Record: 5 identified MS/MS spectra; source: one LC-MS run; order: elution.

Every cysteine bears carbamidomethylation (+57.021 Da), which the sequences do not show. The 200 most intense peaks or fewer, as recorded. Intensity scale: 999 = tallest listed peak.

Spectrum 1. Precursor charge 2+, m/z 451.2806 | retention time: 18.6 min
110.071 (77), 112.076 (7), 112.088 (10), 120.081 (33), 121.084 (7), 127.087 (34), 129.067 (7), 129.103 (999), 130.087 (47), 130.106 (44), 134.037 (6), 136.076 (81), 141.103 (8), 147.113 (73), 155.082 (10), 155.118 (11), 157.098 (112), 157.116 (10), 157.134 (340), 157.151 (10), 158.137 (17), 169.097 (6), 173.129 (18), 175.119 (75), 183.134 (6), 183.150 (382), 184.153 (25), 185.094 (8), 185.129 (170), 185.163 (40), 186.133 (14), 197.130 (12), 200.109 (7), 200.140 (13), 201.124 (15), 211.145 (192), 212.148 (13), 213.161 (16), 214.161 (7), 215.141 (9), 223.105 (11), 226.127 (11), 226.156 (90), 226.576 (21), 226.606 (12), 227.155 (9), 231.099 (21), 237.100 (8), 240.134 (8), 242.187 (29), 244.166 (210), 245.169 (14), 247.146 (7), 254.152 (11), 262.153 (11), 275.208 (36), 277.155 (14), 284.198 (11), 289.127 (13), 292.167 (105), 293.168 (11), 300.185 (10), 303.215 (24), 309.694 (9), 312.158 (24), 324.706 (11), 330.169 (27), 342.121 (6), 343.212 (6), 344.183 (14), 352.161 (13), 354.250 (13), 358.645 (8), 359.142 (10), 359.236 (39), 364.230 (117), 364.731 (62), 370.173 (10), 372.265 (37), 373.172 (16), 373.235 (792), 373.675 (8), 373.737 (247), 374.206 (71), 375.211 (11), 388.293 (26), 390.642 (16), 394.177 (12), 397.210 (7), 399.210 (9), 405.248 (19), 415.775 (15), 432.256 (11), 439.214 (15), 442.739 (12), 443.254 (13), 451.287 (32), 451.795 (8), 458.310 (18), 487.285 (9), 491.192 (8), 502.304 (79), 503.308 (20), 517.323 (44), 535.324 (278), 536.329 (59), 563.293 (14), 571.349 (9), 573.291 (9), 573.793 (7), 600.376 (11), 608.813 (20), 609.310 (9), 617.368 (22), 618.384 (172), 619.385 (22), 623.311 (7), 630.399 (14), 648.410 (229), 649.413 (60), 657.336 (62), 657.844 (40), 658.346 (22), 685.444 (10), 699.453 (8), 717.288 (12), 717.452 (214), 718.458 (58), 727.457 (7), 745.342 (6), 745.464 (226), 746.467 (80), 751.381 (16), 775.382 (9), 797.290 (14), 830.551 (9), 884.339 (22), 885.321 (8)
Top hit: GVPLYKPK [0.99]
Precursor neutral mass: 900.547 Da
Peak labels: 129.103: a2+ | 373.235: y6++ | 183.150: int(PL-CO) | 535.324: y4+ | 373.737: y6++ iso1 | 648.410: y5+ | 745.464: y6+ | 244.166: y2+ | 211.145: int(PL) | 157.098: b2+ | 292.167: int(YK) | 226.156: a3+ | 136.076: imm. Y | 746.467: y6+ iso1 | 502.304: int(PLYK) | 147.113: y1+ | 374.206: int(PLY) | 649.413: y5+ iso1 | 536.329: y4+ iso1 | 130.087: y1-NH3+ | 130.106: a2+ iso1 | 372.265: y3+ | 184.153: int(PL-CO) iso1 | 503.308: int(PLYK) iso1 | 277.155: int(LY) | 245.169: y2+ iso1 | 212.148: int(PL) iso1 | 354.250: y3-H2O+ | 197.130: int(VP) | 254.152: b3+ | 293.168: int(YK) iso1 | 324.706: y5++ | 375.211: int(PLY) iso1

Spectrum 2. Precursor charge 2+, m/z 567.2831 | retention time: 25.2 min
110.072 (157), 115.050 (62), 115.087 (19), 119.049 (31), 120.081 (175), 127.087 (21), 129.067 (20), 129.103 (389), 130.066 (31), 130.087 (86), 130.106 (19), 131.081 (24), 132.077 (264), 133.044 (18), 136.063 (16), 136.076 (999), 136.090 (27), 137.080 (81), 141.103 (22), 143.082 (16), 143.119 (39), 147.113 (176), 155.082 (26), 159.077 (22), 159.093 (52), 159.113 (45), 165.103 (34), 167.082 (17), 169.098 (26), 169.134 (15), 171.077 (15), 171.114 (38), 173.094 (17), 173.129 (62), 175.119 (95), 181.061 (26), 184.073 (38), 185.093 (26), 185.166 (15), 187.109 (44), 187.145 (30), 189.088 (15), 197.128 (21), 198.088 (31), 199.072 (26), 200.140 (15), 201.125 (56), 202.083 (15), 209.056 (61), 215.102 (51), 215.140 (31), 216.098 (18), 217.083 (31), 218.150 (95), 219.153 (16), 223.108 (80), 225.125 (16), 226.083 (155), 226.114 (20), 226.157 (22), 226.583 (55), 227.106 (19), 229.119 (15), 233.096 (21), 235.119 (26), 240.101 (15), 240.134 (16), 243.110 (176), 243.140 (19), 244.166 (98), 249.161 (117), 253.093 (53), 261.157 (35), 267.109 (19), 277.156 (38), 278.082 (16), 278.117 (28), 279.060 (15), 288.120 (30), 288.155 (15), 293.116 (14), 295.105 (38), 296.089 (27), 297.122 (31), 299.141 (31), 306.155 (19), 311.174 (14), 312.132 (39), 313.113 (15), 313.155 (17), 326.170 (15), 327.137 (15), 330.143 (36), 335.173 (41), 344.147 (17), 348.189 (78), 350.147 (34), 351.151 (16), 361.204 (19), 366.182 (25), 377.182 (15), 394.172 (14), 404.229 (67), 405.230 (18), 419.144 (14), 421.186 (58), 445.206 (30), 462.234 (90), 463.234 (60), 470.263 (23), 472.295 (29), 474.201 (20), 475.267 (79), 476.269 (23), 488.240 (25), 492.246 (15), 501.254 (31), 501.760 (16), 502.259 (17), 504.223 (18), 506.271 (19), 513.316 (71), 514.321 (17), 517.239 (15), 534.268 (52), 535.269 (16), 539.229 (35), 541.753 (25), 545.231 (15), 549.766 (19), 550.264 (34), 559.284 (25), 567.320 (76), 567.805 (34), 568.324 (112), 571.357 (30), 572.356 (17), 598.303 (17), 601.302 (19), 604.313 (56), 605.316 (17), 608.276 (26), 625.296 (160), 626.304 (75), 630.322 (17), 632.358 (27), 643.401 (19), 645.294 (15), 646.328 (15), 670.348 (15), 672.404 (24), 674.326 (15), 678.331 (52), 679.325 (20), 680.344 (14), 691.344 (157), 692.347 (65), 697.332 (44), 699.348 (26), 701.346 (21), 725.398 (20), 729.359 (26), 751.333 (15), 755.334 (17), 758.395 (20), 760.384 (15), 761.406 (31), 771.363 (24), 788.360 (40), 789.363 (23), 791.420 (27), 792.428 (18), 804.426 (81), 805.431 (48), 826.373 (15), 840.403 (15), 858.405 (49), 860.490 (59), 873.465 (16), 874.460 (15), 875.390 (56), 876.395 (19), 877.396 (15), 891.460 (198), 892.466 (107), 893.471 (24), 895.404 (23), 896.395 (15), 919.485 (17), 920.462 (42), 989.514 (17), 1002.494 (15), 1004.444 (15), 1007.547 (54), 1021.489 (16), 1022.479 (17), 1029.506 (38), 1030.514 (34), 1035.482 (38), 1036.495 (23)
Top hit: NQSLSEAWAK [0.99]
Precursor neutral mass: 1132.552 Da
Specificity: one end was not made by the enzyme
Peak labels: 129.103: y1-H2O+ | 891.460: y8+ | 147.113: y1+ | 243.110: b2+ | 691.344: y6+ | 226.083: b2-NH3+ | 892.466: y8+ iso1 | 218.150: y2+ | 130.087: y1-NH3+ | 804.426: y7+ | 475.267: y4+ | 404.229: y3+ | 692.347: y6+ iso1 | 201.125: y2-NH3+ | 604.313: y5+ | 159.093: imm. W | 805.431: y7+ iso1 | 312.132: b3-H2O+ | 330.143: b3+ | 501.254: y9-H2O++ | 288.120: int(SEA) | 893.471: y8+ iso2 | 476.269: y4+ iso1 | 474.201: int(SEAW) | 130.106: y1-H2O+ iso1 | 405.230: y3+ iso1 | 605.316: y5+ iso1 | 502.259: y9-H2O++ iso2 | 501.760: y9-H2O++ iso1 | 219.153: y2+ iso1 | 313.113: b3-NH3+ | 1002.494: y9-NH3+ | 200.140: y2-H2O+ | 288.155: int(SLS)

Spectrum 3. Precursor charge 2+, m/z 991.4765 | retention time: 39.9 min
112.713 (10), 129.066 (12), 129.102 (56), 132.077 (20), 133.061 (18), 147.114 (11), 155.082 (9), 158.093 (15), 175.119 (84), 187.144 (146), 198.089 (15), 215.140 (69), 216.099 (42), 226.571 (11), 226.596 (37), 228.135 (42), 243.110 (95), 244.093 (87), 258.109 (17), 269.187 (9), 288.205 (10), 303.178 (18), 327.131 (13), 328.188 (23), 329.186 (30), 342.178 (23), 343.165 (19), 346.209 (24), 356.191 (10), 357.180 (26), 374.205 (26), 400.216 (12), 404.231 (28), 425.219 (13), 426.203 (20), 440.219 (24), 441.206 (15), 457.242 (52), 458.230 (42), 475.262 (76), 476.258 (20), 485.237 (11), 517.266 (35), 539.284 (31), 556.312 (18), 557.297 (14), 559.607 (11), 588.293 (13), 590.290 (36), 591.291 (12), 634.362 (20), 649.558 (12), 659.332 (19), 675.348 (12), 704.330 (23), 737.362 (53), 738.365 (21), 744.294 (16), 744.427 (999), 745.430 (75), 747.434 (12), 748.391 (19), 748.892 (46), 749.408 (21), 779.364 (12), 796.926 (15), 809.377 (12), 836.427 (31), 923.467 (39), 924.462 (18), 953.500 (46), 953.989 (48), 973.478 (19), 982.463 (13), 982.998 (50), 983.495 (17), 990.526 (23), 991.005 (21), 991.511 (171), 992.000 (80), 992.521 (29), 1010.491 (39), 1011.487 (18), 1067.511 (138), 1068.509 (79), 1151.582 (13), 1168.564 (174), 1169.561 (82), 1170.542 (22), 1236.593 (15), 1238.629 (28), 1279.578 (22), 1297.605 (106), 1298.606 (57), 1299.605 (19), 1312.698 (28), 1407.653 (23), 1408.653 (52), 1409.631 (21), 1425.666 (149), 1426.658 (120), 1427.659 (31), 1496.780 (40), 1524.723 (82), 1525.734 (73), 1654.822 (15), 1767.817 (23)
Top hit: TINQ(deam)VQETGSSVFDATQR [0.85]; alternatively TIN(deam)QVQETGSSVFDATQR [0.05]
Precursor neutral mass: 1980.938 Da
Peak labels for the leading candidate: 1168.564: y11+ | 1425.666: y13+ | 187.144: a2+ | 1067.511: y10+ | 1426.658: y13+ iso1 | 1297.605: y12+ | 175.119: y1+ | 1169.561: y11+ iso1 | 1524.723: y14+ | 1068.509: y10+ iso1 | 475.262: y4+ | 1525.734: y14+ iso1 | 215.140: b2+ | 1298.606: y12+ iso1 | 737.362: y6+ | 1408.653: y13-NH3+ | 458.230: b4+ | 1010.491: y9+ | 923.467: y8+ | 590.290: y5+ | 836.427: y7+ | 539.284: b5-H2O+ | 1427.659: y13+ iso2 | 329.186: b3+ | 404.231: y3+ | 357.180: int(INQ(deam)) | 440.219: b4-H2O+ | 1407.653: y13-H2O+ | 704.330: y13-H2O++ | 1767.817: y16+ | 738.365: y6+ iso1 | 343.165: int(NQ(deam)V) | 1299.605: y12+ iso2 | 1011.487: y9+ iso1 | 924.462: y8+ iso1 | 303.178: y2+ | 158.093: y1-NH3+ | 557.297: b5+ | 982.463: precursor-H2O++ | 591.291: y5+ iso1

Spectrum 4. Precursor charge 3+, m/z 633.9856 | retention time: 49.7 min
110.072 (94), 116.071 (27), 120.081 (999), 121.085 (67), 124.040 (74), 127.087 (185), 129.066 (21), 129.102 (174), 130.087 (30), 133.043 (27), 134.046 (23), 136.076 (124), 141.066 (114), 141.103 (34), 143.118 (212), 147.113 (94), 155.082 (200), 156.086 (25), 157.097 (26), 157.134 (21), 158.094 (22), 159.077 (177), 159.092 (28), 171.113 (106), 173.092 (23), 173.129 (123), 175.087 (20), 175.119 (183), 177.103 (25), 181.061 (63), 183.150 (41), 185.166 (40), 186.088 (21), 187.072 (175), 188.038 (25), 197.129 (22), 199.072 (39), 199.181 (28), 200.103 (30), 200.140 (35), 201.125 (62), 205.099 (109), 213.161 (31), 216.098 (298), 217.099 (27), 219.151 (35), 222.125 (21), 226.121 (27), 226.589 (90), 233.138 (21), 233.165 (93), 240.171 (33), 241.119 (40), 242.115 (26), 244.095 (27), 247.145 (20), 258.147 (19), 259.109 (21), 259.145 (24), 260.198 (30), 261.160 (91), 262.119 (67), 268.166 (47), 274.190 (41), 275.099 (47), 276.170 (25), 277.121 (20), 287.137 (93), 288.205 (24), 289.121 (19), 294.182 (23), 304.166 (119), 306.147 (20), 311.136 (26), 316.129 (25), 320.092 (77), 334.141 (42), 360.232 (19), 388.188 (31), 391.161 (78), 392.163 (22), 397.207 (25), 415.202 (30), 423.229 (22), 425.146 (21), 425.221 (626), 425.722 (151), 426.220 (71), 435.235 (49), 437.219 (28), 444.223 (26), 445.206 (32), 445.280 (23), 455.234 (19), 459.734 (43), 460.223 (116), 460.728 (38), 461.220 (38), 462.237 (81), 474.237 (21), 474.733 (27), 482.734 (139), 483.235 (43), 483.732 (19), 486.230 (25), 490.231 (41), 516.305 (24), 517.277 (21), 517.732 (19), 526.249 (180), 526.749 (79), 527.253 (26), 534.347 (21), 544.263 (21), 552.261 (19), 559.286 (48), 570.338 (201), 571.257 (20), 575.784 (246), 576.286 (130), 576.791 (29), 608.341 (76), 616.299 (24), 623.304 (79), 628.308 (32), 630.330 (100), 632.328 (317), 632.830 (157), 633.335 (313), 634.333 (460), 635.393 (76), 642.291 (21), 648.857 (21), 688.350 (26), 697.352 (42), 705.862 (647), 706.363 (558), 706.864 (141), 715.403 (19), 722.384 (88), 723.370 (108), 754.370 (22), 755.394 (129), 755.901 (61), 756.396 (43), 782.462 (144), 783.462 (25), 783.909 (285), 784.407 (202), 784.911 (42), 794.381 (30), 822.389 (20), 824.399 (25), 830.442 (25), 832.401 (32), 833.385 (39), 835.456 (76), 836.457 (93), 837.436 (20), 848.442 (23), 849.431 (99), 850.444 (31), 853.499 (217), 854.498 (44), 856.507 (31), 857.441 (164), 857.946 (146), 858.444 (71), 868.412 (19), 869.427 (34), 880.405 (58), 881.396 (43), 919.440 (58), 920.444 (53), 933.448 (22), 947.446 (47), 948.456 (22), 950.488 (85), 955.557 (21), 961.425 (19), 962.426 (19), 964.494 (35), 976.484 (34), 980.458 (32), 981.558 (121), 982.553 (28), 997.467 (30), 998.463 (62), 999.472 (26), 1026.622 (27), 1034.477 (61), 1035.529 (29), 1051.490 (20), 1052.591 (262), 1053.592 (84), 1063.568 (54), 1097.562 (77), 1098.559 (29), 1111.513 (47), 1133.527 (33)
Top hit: GEFGVFLVSN(deam)GSNRPYR [0.99]
Precursor neutral mass: 1898.935 Da
Peak labels: 120.081: imm. F | 705.862: y12++ | 425.221: y7++ | 706.363: y12++ iso1 | 632.328: y11++ | 783.909: y14++ | 575.784: y10++ | 784.407: y14++ iso1 | 175.119: y1+ | 526.249: y9++ | 159.077: a2+ | 187.072: b2+ | 129.102: int(GV-CO) | 857.441: y15++ | 632.830: y11++ iso1 | 425.722: y7++ iso1 | 857.946: y15++ iso1 | 706.864: y12++ iso2 | 482.734: y8++ | 576.286: y10++ iso1 | 755.394: y13++ | 136.076: imm. Y | 304.166: int(FGV) | 205.099: int(FG) | 849.431: y7+ | 233.165: int(FL-CO) | 261.160: int(FL) | 462.237: a5+ | 526.749: y9++ iso1 | 391.161: b4+ | 426.220: y7++ iso2 | 858.444: y15++ iso2 | 121.085: imm. F iso1 | 755.901: y13++ iso1 | 1034.477: b10-NH3+ | 435.235: y3+ | 483.235: y8++ iso1 | 756.396: y13++ iso2 | 334.141: b3+ | 784.911: y14++ iso2 | 697.352: y12-NH3++ | 490.231: b5+ | 185.166: int(LV-CO) | 219.151: int(VF-CO) | 1133.527: y10-NH3+ | 832.401: y7-NH3+ | 628.308: precursor-NH3+++ | 213.161: int(LV) | 415.202: int(GSNR) | 576.791: y10++ iso2 | 157.097: int(GV) | 527.253: y9++ iso2 | 688.350: y5-NH3+ | 177.103: int(FG-CO) | 316.129: b3-H2O+ | 848.442: y15-H2O++ | 158.094: y1-NH3+ | 392.163: b4+ iso1 | 259.109: int(EF-H2O) | 1051.490: y9+ | 247.145: int(VF) | 277.121: int(EF) | 306.147: a3+ | 360.232: int(VFL) | 517.732: y9-NH3++ | 455.234: int(SNRP)

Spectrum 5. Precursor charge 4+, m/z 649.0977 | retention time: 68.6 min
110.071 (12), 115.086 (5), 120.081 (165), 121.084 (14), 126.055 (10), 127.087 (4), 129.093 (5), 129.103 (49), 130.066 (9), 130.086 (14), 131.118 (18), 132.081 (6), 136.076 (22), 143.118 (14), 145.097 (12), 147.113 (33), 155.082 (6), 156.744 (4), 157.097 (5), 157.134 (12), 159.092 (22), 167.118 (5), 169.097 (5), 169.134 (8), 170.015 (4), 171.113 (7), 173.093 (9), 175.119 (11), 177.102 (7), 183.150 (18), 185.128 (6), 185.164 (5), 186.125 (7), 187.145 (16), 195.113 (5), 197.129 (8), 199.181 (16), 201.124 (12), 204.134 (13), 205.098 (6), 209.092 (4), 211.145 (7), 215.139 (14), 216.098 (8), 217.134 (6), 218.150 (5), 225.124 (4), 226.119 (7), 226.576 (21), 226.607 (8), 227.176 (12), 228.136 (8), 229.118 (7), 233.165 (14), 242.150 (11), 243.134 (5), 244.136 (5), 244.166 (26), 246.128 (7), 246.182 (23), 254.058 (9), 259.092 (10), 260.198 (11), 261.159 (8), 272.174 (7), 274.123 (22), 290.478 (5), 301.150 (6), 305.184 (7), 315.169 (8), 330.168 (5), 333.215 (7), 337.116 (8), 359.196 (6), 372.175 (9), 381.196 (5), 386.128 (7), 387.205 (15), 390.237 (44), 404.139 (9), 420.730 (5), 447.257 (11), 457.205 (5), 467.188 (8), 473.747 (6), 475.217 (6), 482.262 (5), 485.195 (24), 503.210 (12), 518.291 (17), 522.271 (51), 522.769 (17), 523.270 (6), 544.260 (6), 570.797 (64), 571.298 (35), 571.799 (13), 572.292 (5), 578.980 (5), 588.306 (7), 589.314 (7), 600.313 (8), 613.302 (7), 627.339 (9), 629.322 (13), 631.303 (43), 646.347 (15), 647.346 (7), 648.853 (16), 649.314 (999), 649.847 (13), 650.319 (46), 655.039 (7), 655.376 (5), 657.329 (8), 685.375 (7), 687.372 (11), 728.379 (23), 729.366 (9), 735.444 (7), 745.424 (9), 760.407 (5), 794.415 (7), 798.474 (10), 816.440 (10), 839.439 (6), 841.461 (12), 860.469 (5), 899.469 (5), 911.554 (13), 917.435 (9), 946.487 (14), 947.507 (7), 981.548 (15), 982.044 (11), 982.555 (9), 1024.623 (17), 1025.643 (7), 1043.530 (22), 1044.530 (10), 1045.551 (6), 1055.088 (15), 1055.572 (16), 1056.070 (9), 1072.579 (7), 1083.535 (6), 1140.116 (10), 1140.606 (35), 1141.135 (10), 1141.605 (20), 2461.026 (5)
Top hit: GKN(deam)GWLAIQEELLPPPVHMYTAK [0.85]
Precursor neutral mass: 2592.362 Da
Peak labels: 570.797: y10++ | 522.271: y9++ | 129.103: y1-H2O+ | 571.298: y10++ iso1 | 1140.606: y10+ | 147.113: y1+ | 728.379: b7+ | 136.076: imm. Y | 159.092: imm. W | 1043.530: y9+ | 1141.605: y10+ iso1 | 522.769: y9++ iso1 | 646.347: y17+++ | 130.086: y1-NH3+ | 946.487: y8+ | 571.799: y10++ iso2 | 110.071: imm. H | 841.461: b8+ | 201.124: y2-NH3+ | 1044.530: y9+ iso1 | 372.175: int(EEL) | 627.339: y11++ | 657.329: b6+ | 186.125: b2+ | 613.302: y5+ | 523.270: y9++ iso2 | 473.747: y8++ | 301.150: b3+ | 544.260: b5+ | 218.150: y2+ | 482.262: y4+ | 169.097: b2-NH3+

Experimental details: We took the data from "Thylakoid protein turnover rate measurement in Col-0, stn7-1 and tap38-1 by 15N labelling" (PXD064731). Taxon: Arabidopsis thaliana. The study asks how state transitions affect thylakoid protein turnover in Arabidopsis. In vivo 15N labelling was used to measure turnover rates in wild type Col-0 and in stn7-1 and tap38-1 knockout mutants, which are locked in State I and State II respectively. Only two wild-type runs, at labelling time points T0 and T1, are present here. Recorded for this sample: strain: Col-0; genotype: wild type; treatment: 15N metabolic labelling. enzyme=trypsin. Mass spectrometer Orbitrap Exploris 240, fragmentation HCD.